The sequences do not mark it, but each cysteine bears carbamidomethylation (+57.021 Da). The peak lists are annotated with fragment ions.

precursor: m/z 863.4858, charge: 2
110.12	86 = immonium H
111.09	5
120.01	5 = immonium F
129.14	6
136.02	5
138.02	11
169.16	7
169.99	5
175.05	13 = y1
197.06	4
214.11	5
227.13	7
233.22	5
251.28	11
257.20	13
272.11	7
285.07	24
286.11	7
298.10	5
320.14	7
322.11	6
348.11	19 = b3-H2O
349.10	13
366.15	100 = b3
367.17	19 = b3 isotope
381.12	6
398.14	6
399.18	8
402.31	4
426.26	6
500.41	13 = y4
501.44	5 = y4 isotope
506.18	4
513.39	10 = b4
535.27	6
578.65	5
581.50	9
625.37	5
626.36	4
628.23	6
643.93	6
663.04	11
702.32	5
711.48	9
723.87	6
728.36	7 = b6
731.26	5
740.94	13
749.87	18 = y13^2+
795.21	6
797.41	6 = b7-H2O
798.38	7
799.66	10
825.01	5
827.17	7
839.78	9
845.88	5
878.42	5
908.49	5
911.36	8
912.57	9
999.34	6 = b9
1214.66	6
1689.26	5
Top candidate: DLHFNTSIANLVILR (0.99)
PTMs: none
Elemental formula: C78H128N22O22
Monoisotopic mass: 1724.9574 Da
Share of listed intensity explained: 46%
Bond coverage: 7 of 14
Precursor neutral mass: 1724.957 Da

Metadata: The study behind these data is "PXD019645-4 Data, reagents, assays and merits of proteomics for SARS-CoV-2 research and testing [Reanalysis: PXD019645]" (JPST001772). Protein cleavage by trypsin. Spectrometer: Orbitrap Fusion Lumos. The fragment scans are low resolution (about ±0.5 m/z).